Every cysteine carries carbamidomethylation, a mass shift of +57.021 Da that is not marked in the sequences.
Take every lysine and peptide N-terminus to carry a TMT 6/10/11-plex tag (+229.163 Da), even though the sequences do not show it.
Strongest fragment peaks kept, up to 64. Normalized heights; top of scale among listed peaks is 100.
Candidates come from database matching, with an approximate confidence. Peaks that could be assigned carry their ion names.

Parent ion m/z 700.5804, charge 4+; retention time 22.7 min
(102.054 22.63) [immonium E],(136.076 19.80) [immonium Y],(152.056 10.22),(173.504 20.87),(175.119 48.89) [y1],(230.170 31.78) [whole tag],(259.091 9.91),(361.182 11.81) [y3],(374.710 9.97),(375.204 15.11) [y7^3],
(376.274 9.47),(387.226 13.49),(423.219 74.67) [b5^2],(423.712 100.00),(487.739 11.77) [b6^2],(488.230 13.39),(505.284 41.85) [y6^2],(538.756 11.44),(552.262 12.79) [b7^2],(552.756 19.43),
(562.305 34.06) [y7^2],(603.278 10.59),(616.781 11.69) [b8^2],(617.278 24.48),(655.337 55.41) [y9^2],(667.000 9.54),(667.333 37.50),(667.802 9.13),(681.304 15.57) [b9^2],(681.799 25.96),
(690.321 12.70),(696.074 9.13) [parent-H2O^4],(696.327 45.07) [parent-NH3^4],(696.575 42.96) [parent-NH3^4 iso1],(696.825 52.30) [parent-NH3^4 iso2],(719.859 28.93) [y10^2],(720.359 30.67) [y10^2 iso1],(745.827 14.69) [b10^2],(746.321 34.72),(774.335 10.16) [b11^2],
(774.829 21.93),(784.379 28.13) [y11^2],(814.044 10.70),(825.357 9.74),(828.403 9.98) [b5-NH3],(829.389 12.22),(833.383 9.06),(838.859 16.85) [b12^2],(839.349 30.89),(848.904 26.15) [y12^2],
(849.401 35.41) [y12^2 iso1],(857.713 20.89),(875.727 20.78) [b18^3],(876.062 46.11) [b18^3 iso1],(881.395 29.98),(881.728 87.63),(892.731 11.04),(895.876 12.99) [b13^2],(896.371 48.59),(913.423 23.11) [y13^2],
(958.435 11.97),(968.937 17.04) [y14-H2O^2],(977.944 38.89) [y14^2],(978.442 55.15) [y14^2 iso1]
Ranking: {"SQREDEEEEEGENYQKGER": 0.99}
PTMs: only the fixed ones; Chemical formula: C108[13C]8H181N31[15N]2O47; Calculated monoisotopic mass: 2798.2997 Da; Precursor error: -2.6 ppm; Share of listed intensity explained: 59%; Measured neutral mass: 2798.292 Da; Stretches of unproven order: S1-D5, Y14-K16, G17-E18

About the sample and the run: The sample was obtained from Homo sapiens. Experimental condition: material: pituitary tumour tissue; clinical group: non-functioning pituitary tumour; extract: TiO2 phosphopeptide enrichment; tmt channels: non-invasive/non-recurrent (126), invasive (127, 129), recurrent (130); fraction: bRPLC fraction 2. Proteins were subjected to digestion with trypsin. Peptides were fragmented with HCD and the spectra were recorded on LTQ Orbitrap.